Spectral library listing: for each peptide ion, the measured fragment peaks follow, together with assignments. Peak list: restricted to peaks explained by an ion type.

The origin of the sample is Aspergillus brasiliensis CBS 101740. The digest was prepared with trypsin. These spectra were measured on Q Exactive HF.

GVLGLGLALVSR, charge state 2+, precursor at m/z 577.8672
86.097|100 = imm. L/I
129.102|37 = a2
157.096|15 = b2
175.118|19 = y1
262.149|11 = y2
327.197|12 = b4
341.216|8 = LGLG internal
545.336|21 = y5
658.425|9 = y6
715.448|71 = y7
828.521|20 = y8
885.555|40 = y9
998.632|18 = y10
Certainty: 99%

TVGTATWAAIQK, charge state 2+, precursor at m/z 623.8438
86.097|14 = imm. L/I
101.072|6 = imm. Q
129.102|17 = y1-18
130.087|5 = y1-17
147.112|4 = y1
159.092|4 = imm. W
173.128|100 = a2
201.122|21 = b2
240.134|6 = b3-18
242.148|4 = IQ internal
258.145|11 = b3
275.171|6 = y2
388.255|6 = y3
459.290|7 = y4
530.328|9 = y5
716.411|7 = y6
817.448|9 = y7
888.497|6 = y8
1028.538|4 = y10-18
1046.556|22 = y10
Certainty: 99%

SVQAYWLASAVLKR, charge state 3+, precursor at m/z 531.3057
136.076|36 = imm. Y
159.091|41 = imm. W
159.112|100 = a2
175.119|39 = y1
187.108|22 = b2
363.165|12 = QAY internal
421.187|7 = AYW internal
515.361|10 = y4
586.401|10 = y5
673.435|25 = y6
694.886|7 = y12-17^2
744.469|52 = y7
857.556|36 = y8
1043.635|15 = y9
1206.694|8 = y10
Certainty: 99%

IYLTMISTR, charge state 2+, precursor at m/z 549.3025
86.097|100 = imm. L/I
136.076|44 = imm. Y
175.119|17 = y1
249.160|39 = a2
277.154|24 = b2
607.325|10 = y5
622.326|25 = b5
708.368|26 = y6
821.452|31 = y7
984.513|13 = y8
Certainty: 98%

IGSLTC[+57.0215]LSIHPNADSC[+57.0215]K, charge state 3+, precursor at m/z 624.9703
129.102|46 = y1-18
130.085|12 = y1-17
143.117|9 = a2
147.113|21 = y1
171.113|41 = b2
173.129|21 = SL-28 internal
201.122|9 = SL internal
240.134|23 = b3-18
258.144|21 = b3
262.086|14 = TC[+57.0215] internal
302.171|12 = SLT internal
307.143|10 = y2
394.173|21 = y3
396.174|13 = y7^2
464.698|10 = y8^2
701.313|18 = y12^2
751.837|27 = y13^2
791.330|100 = y7
880.410|11 = y16^2
880.905|13 = y16^2 M+1
910.378|13 = y8-18
928.394|32 = y8
1128.502|28 = y10
Certainty: 99%